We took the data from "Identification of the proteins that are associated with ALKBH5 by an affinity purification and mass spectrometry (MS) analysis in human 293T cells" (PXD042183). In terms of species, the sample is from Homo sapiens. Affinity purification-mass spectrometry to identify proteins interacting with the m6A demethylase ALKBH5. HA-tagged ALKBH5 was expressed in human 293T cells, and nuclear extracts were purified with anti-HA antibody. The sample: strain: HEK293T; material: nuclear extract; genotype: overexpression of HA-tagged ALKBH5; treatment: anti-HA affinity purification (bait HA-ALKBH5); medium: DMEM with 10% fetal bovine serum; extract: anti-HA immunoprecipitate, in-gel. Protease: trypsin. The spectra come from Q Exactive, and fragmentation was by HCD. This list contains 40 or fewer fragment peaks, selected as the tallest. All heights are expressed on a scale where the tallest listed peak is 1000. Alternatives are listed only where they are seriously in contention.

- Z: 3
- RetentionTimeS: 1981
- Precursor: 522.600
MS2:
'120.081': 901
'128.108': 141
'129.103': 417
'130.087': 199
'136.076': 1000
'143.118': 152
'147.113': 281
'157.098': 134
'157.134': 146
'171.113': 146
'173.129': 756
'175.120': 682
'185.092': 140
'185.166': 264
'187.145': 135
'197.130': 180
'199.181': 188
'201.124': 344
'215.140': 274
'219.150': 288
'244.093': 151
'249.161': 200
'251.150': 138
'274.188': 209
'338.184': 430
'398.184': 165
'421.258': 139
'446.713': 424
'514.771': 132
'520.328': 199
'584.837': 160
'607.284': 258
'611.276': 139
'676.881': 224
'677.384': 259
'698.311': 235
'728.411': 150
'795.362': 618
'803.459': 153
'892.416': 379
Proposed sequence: SLSSSVLPPSYASDR (90%)
Calculated mass: 1564.7733 Da | Organism: Homo sapiens
Fragment ions: 136.08 is imm Y; 157.10 is PS-CO internal; 173.13 is a2; 175.12 is y1; 185.09 is PS internal; 201.12 is b2; 398.18 is y7++; 446.71 is y8++; 611.28 is y5; 698.31 is y6; 795.36 is y7; 892.42 is y8